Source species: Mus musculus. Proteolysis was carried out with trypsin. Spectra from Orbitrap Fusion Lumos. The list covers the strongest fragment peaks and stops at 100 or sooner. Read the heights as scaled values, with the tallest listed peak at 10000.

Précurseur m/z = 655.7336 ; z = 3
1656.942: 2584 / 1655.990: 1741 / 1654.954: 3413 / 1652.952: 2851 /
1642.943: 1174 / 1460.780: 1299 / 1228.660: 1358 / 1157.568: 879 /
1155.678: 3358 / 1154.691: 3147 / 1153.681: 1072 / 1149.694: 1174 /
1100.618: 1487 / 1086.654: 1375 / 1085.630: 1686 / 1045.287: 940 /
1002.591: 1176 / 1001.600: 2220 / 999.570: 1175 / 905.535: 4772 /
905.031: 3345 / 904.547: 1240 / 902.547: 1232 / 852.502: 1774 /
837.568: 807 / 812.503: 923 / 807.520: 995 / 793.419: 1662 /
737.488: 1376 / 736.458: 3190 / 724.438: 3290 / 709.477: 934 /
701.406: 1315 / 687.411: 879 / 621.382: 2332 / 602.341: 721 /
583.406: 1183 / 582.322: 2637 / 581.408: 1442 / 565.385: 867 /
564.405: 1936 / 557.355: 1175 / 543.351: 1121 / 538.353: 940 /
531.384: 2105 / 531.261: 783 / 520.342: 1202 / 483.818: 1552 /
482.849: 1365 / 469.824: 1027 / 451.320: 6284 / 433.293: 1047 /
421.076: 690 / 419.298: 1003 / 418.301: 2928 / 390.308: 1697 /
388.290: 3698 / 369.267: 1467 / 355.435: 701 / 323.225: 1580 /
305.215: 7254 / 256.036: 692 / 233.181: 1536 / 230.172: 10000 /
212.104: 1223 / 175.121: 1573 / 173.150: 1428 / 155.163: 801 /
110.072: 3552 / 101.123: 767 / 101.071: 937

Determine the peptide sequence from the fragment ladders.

The precursor is at m/z 655.7336, its charge is 3+, and its neutral mass is 1964.179 Da.

y ions, from the C-terminus, starting at water plus a proton (19.018):
y1 451.320: +432.302 = K(+304.21)
y2 564.405: +113.085 = L/I
y3 724.438: +160.033 = C(+57.02)
y4 852.502: +128.064 = Q
y5 999.570: +147.068 = F
y6 1100.618: +101.048 = T
y7 1228.660: +128.042 = Q
Last y ion to whole peptide (MH+): 736.53 = K(+304.21) with the terminal +304.21

Matched to [+304.2071]-K[+304.2071]QTFQC[+57.0215]LK[+304.2071], 1964.170 Da calc. Telling L from I takes more than these masses.

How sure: 99%
Annotated peaks: {"451.320": "y1", "564.405": "y2", "724.438": "y3", "852.502": "y4", "999.570": "y5", "1100.618": "y6", "1228.660": "y7", "369.267": "b1 2+", "433.293": "b2 2+", "483.818": "b3 2+", "557.355": "b4 2+", "621.382": "b5 2+", "701.406": "b6 2+", "837.568": "a2", "101.071": "imm. Q", "305.215": "intact tag"}